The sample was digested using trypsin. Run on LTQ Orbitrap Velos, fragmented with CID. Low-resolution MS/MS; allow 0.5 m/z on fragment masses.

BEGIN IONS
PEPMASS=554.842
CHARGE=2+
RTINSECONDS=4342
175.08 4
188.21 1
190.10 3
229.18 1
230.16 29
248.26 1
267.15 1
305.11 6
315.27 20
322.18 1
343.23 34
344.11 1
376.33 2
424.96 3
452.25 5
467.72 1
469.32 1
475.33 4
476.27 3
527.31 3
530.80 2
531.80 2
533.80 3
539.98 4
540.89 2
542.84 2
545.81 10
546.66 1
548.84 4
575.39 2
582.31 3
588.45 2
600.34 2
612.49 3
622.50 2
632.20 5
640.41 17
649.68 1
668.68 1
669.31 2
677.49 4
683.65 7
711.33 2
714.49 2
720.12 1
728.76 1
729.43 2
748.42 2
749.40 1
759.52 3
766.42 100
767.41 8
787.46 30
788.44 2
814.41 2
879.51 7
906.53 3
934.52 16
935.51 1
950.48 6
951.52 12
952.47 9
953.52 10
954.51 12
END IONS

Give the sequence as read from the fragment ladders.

Precursor at m/z 554.842 and 2+, hence neutral mass 1107.669 Da.

y series (read from the C-terminus; start 19.018, water plus a proton):
y1 175.08: +156.06 = R
y2 322.18: +147.10 = F
y4 582.31: +260.13 = perhaps E + M, or F + L/I, or L/I + M(+15.99), or P + Y (order unknown)
y5 669.31: +87.00 = S
y6 766.42: +97.11 = P
Last y ion to MH+: 342.26 = L/I with the terminal +229.16

b ladder as read from the N-terminus, with a proton (1.007) as the base:
b1 343.23: +342.22 = L/I with the terminal +229.16
b3 527.31: +184.08 = perhaps A + L/I, or P + S (order unknown)
b4 640.41: +113.10 = L/I
b5 787.46: +147.05 = F
b6 934.52: +147.06 = F
Final b -> MH+ less water: 156.15 = R

The assignment is [+229.1629]-LPSLFFR, and calculation gives its mass as 1107.664 Da. The masses do not tell L from I, so that choice is not read from the ladders.

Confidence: 99%
Peak assignments:
175.08	y1+
322.18	y2+
582.31	y4+
669.31	y5+
766.42	y6+
343.23	b1+
527.31	b3+
640.41	b4+
787.46	b5+
934.52	b6+
305.11	y2-NH3+
452.25	y3-NH3+
748.42	y6-H2O+
315.27	a1+
612.49	a4+
759.52	a5+
906.53	a6+
545.81	precursor-H2O++
767.41	y6+ iso1
788.44	b5+ iso1
935.51	b6+ iso1